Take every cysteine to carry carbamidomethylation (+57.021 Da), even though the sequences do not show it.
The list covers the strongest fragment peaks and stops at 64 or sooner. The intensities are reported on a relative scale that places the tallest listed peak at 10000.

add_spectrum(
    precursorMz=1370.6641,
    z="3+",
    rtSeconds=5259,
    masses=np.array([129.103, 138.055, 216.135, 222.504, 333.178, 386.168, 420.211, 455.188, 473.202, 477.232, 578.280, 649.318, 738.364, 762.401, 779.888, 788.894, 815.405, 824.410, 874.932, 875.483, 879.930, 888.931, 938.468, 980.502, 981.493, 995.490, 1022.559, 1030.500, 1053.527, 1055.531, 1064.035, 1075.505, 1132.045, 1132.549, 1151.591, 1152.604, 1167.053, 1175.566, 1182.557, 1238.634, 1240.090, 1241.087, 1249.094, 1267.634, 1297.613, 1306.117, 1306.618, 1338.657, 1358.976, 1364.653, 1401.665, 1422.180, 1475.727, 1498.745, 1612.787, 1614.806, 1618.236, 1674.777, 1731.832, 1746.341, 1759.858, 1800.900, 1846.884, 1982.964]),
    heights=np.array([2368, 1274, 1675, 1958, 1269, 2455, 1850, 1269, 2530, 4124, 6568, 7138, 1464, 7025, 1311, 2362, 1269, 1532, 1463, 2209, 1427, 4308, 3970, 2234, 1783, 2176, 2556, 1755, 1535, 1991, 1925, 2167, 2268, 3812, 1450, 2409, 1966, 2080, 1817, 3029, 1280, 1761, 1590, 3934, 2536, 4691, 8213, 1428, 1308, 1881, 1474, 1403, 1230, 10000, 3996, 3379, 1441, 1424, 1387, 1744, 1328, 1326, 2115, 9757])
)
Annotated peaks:
- 1498.745: y14
- 1306.618: b24++ isotope
- 649.318: y7
- 762.401: y8
- 578.280: y6
- 1306.117: b24++
- 888.931: b17++
- 477.232: y5
- 1612.787: y15
- 938.468: b18++
- 1267.634: b12
- 1132.549: b21++ isotope
- 1238.634: y12
- 1022.559: y10
- 1297.613: b24-NH3++
- 473.202: b5-H2O
- 386.168: b4-H2O
- 1152.604: b11
- 129.103: y1-H2O
- 788.894: b15++
- 1132.045: b21++
- 980.502: y18++
- 875.483: y9
- 995.490: b19++
- 1075.505: b20++
- 1846.884: y17
- 1175.566: b22++
- 1167.053: y21++
- 1364.653: parent-NH3+++
- 420.211: y4
- 216.135: internal SK
- 1249.094: b23++
- 1053.527: b10
- 824.410: b16++
- 738.364: b14++
- 1151.591: y11
- 1338.657: b13
- 879.930: b17-H2O++
- 1759.858: y16
- 1800.900: y33-H2O++
- 779.888: b15-H2O++
- 1240.090: b23-H2O++
- 333.178: y3
- 815.405: b16-H2O++
- 1475.727: b14
Call: SNTTSKPSHLVDAHTAEVNCLSFNPYSEFILATGSADK as its M+1 isotope (confidence 90%)
Elemental formula: C178H274N48O62S | Monoisotopic mass: 4107.9484 Da | Intensity explained: 76% | Backbone bonds with an ion: 25 of 37 | Protein: Histone-binding protein RBBP7 (RBBP7, Q16576) | Residues: 258-295 | Species: Homo sapiens | Order not fixed by the main ion series: S1-L10, P25-Y26, A36-K38

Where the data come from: The sample analysed here came from Homo sapiens. Conditions of this sample: material: bladder tissue; method: LC-MS/MS, Q Exactive HF. Cleavage enzyme: trypsin. Spectra were acquired by HCD fragmentation.